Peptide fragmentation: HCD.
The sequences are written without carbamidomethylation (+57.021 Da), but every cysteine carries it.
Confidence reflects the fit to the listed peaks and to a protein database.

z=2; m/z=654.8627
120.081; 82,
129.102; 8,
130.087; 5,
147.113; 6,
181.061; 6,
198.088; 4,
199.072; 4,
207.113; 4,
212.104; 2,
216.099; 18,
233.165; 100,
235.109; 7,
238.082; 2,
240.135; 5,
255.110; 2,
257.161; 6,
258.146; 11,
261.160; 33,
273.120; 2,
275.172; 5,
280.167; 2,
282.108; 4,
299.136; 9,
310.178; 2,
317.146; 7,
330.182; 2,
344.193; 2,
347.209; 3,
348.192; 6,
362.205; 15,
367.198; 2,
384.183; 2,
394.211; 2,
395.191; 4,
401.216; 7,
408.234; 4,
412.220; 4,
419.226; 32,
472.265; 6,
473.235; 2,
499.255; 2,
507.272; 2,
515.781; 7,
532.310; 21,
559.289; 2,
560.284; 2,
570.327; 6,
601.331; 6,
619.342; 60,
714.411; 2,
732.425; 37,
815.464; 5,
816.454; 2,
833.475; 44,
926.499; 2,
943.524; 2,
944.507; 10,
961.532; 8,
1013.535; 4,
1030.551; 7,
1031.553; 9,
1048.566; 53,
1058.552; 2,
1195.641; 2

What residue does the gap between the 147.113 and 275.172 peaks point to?
That is a gap of 128.059, so it matches glutamine (Q) (residue mass 128.059).

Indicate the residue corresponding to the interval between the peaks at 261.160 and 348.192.
The interval measures 87.032 and matches serine (S), residue mass 87.032.

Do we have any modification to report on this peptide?
No, none.

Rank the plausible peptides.
LFSQTLSLGSQK
Probability correct: 99%

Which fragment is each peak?
a2 233.17; imm(F) 120.08; y6 619.34; y10 1048.57; y8 833.48; y7 732.43; b2 261.16; y4 419.23; y5 532.31; int. SQ 216.10; y3 362.21; y2-NH3 258.15; y9-NH3 944.51; int. SQT-H2O 299.14; y1-H2O 129.10; y9 961.53; y4-H2O 401.22; y10-H2O++ 515.78; int. FS 235.11; y10-H2O 1030.55; int. SQT 317.15; y6-H2O 601.33; y1 147.11; b3 348.19; y2-H2O 257.16; y9-H2O++ 472.27; y8-H2O 815.46; y1-NH3 130.09; y2 275.17; int. FS-CO 207.11; y8-H2O++ 408.23; int. SQ-H2O 198.09; y11 1195.64; int. GSQ-H2O 255.11; y9-H2O 943.52; y7-H2O 714.41; y6++ 310.18; y3-H2O 344.19; int. GSQ 273.12; y8-NH3 816.45; b3-H2O 330.18; b5-H2O 559.29

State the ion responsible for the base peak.
The peak at m/z 233.165 comes from a2, that is, the first 2 residues (LF), charge 1+, minus CO.

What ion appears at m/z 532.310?
For m/z 532.310, the assignment is y5: the last 5 residues (LGSQK), charge 1+.

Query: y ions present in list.
y1, y2, y3, y4, y5, y6, y7, y8, y9, y10 and y11.